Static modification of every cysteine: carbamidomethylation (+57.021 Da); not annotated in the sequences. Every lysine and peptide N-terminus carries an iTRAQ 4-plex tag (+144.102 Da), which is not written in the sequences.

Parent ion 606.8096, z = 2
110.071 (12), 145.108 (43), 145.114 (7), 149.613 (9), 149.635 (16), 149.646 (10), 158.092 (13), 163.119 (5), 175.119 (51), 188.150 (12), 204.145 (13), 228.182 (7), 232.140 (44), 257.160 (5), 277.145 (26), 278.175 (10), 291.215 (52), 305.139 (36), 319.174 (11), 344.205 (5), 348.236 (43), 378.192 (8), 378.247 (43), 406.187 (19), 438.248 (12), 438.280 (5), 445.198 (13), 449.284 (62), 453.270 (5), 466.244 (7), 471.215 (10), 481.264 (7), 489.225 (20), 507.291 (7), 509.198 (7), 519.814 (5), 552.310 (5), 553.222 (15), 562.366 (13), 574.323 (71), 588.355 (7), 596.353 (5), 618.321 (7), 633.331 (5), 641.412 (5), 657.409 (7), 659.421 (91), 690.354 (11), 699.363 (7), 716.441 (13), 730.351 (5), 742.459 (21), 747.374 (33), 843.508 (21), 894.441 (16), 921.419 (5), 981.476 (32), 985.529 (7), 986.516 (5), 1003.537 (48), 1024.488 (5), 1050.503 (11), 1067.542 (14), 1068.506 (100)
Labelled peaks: cleaved tag 145.108; y1-NH3 158.092; y1 175.119; a1 204.145; b1 232.140; y2-NH3 257.160; b2 319.174; a3 438.248; b3 466.244; y7 633.331; y8 690.354; y9-NH3 730.351; y9 747.374; y10 894.441; b10-H2O 921.419; y11 981.476
Top hit: SSFGGTGGGSVR (0.99)
PTMs: only the fixed ones | Calculated mass: 1211.6016 Da | Explained intensity: 24% | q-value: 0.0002 | Precursor neutral mass: 1211.605 Da

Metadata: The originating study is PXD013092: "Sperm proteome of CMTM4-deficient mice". Biological source: Mus musculus. Recorded for this sample: material: sperm; itraq mix: Cmtm4 knockout and wild type. Protease for the digest: trypsin. Instrument: Q Exactive.